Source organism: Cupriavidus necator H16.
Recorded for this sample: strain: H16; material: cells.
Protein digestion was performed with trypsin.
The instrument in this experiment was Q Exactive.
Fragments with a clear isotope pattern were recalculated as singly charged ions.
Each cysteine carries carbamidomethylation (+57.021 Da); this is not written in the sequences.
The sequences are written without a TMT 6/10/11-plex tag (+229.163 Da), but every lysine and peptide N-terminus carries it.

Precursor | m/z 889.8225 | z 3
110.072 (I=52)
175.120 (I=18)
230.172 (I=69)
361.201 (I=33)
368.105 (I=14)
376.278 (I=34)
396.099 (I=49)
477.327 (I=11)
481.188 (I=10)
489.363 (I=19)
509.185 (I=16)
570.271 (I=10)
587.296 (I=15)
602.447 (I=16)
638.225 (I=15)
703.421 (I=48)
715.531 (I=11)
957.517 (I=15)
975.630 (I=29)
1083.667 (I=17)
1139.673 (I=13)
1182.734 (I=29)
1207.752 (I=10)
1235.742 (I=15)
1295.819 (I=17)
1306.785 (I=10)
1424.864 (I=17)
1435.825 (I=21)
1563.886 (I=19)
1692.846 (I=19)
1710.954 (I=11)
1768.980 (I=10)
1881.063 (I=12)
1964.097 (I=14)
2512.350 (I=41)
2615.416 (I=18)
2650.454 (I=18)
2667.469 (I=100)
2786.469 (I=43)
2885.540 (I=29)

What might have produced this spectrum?
STVTKPYAEQFGLTVPEWR - 99%

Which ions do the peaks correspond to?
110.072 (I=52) [none]
175.120 (I=18) [y1]
230.172 (I=69) [cleaved tag]
361.201 (I=33) [y2]
368.105 (I=14) [none]
376.278 (I=34) [none]
396.099 (I=49) [none]
477.327 (I=11) [none]
481.188 (I=10) [none]
489.363 (I=19) [none]
509.185 (I=16) [none]
570.271 (I=10) [y4-NH3]
587.296 (I=15) [y4]
602.447 (I=16) [none]
638.225 (I=15) [none]
703.421 (I=48) [none]
715.531 (I=11) [none]
957.517 (I=15) [y8]
975.630 (I=29) [b5]
1083.667 (I=17) [none]
1139.673 (I=13) [none]
1182.734 (I=29) [none]
1207.752 (I=10) [a7]
1235.742 (I=15) [b7]
1295.819 (I=17) [none]
1306.785 (I=10) [b8]
1424.864 (I=17) [none]
1435.825 (I=21) [b9]
1563.886 (I=19) [b10]
1692.846 (I=19) [y14]
1710.954 (I=11) [b11]
1768.980 (I=10) [none]
1881.063 (I=12) [b13]
1964.097 (I=14) [b14-H2O]
2512.350 (I=41) [none]
2615.416 (I=18) [none]
2650.454 (I=18) [none]
2667.469 (I=100) [p]
2786.469 (I=43) [none]
2885.540 (I=29) [none]

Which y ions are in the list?
y1, y2, y4, y8 and y14.

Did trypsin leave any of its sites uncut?
Zero.

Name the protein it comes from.
MarR family transcriptional regulator (H16_B0741, Q0K386), residues 51 to 69.

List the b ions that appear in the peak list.
b5, b7, b8, b9, b10, b11 and b13.